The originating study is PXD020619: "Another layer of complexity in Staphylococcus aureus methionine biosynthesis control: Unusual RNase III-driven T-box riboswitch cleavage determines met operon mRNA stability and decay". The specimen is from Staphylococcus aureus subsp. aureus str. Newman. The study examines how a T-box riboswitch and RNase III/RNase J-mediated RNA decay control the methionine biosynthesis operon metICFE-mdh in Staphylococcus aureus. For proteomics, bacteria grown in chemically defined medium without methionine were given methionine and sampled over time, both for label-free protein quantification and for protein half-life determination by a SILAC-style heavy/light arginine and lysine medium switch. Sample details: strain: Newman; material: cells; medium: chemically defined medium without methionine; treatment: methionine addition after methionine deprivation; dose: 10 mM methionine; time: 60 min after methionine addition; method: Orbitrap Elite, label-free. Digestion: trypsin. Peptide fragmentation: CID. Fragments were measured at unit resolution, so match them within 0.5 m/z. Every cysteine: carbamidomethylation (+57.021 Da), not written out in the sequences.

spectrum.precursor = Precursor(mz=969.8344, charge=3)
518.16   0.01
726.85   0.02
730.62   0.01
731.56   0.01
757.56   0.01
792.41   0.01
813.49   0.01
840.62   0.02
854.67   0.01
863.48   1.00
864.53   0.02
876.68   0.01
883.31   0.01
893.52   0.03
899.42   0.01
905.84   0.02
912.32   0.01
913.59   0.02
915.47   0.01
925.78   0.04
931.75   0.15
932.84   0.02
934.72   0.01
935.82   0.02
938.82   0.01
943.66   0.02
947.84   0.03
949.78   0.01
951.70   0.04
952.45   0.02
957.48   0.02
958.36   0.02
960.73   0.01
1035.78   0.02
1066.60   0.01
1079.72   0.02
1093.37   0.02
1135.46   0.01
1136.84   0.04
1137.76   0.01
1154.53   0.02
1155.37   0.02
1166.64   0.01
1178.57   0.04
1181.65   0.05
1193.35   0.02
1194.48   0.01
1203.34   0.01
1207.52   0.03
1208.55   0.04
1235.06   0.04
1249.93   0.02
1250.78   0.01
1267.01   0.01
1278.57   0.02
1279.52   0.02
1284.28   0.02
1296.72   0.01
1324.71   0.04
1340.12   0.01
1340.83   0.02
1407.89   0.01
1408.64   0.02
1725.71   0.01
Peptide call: DPQVISHLHEAIDKGTSFGASTLLENK, 90%
Modifications: none
Chemical formula: C127H203N35O43
Theoretical neutral mass: 2906.4774 Da
Precursor mass error: +1.4 ppm
Share of listed intensity explained: 13%
From protein: Glutamate-1-semialdehyde 2,1-aminomutase 1 (hemL1, A6QHK1)
Protein's organism: Staphylococcus aureus
Residues whose order the peaks leave open: P2-V4, S6-K14, G15-K27
Peak assignments:
y26^3	931.75
y23^2	1235.06
y22^2	1178.57
y13	1324.71
b17-H2O^2	905.84